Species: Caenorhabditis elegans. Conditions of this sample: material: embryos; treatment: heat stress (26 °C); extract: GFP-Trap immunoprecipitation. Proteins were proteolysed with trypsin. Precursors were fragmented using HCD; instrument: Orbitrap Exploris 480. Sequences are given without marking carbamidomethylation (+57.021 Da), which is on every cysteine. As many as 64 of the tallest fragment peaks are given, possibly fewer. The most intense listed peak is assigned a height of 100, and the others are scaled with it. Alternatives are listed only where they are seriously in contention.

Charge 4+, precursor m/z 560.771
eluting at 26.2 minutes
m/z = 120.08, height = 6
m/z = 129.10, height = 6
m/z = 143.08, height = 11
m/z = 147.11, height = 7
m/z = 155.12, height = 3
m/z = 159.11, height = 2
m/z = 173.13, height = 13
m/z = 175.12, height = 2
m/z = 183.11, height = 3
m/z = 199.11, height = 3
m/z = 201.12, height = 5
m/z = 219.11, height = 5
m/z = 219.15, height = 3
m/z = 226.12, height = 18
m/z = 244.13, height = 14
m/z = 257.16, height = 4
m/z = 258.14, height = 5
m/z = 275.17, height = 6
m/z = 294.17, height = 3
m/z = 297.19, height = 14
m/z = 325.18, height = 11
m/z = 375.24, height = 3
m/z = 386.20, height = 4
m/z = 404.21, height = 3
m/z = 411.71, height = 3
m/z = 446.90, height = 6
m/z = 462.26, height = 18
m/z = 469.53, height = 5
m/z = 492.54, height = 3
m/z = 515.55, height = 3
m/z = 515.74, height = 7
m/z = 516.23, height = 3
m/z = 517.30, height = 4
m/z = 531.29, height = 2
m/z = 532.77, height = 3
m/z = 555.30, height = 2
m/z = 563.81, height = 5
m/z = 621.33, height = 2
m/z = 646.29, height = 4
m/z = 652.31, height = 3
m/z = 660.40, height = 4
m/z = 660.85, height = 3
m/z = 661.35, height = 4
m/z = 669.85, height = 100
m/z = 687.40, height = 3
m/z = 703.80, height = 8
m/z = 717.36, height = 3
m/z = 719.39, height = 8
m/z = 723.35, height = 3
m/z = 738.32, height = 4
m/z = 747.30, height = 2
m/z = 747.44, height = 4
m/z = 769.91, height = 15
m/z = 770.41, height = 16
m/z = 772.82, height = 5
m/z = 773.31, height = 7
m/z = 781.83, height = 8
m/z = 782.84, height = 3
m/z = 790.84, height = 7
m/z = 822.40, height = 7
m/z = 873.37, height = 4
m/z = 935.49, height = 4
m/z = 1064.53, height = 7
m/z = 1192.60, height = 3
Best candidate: HRPQMQHDFNDSSVVSSIR, probability 99%
Theoretical neutral mass: 2239.0552 Da | Share of listed intensity explained: 19% | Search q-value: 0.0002 | Protein: Serine/threonine-protein phosphatase 6 regulatory subunit (saps-1, B2D6K9)
Interpreted peaks:
m/z = 120.08, height = 6, id = imm. F
m/z = 129.10, height = 6, id = n/a
m/z = 143.08, height = 11, id = n/a
m/z = 147.11, height = 7, id = n/a
m/z = 155.12, height = 3, id = n/a
m/z = 159.11, height = 2, id = n/a
m/z = 173.13, height = 13, id = n/a
m/z = 175.12, height = 2, id = y1
m/z = 183.11, height = 3, id = n/a
m/z = 199.11, height = 3, id = n/a
m/z = 201.12, height = 5, id = n/a
m/z = 219.11, height = 5, id = n/a
m/z = 219.15, height = 3, id = n/a
m/z = 226.12, height = 18, id = n/a
m/z = 244.13, height = 14, id = n/a
m/z = 257.16, height = 4, id = n/a
m/z = 258.14, height = 5, id = n/a
m/z = 275.17, height = 6, id = n/a
m/z = 294.17, height = 3, id = b2
m/z = 297.19, height = 14, id = n/a
m/z = 325.18, height = 11, id = n/a
m/z = 375.24, height = 3, id = y3
m/z = 386.20, height = 4, id = n/a
m/z = 404.21, height = 3, id = n/a
m/z = 411.71, height = 3, id = n/a
m/z = 446.90, height = 6, id = n/a
m/z = 462.26, height = 18, id = y4
m/z = 469.53, height = 5, id = b11+++
m/z = 492.54, height = 3, id = n/a
m/z = 515.55, height = 3, id = n/a
m/z = 515.74, height = 7, id = b8++
m/z = 516.23, height = 3, id = n/a
m/z = 517.30, height = 4, id = n/a
m/z = 531.29, height = 2, id = n/a
m/z = 532.77, height = 3, id = n/a
m/z = 555.30, height = 2, id = n/a
m/z = 563.81, height = 5, id = n/a
m/z = 621.33, height = 2, id = n/a
m/z = 646.29, height = 4, id = b10++
m/z = 652.31, height = 3, id = n/a
m/z = 660.40, height = 4, id = y6
m/z = 660.85, height = 3, id = n/a
m/z = 661.35, height = 4, id = n/a
m/z = 669.85, height = 100, id = n/a
m/z = 687.40, height = 3, id = n/a
m/z = 703.80, height = 8, id = b11++
m/z = 717.36, height = 3, id = n/a
m/z = 719.39, height = 8, id = n/a
m/z = 723.35, height = 3, id = y13-NH3++
m/z = 738.32, height = 4, id = b12-H2O++
m/z = 747.30, height = 2, id = n/a
m/z = 747.44, height = 4, id = y7
m/z = 769.91, height = 15, id = n/a
m/z = 770.41, height = 16, id = n/a
m/z = 772.82, height = 5, id = n/a
m/z = 773.31, height = 7, id = n/a
m/z = 781.83, height = 8, id = b13-H2O++
m/z = 782.84, height = 3, id = n/a
m/z = 790.84, height = 7, id = b13++
m/z = 822.40, height = 7, id = n/a
m/z = 873.37, height = 4, id = n/a
m/z = 935.49, height = 4, id = n/a
m/z = 1064.53, height = 7, id = n/a
m/z = 1192.60, height = 3, id = y11-H2O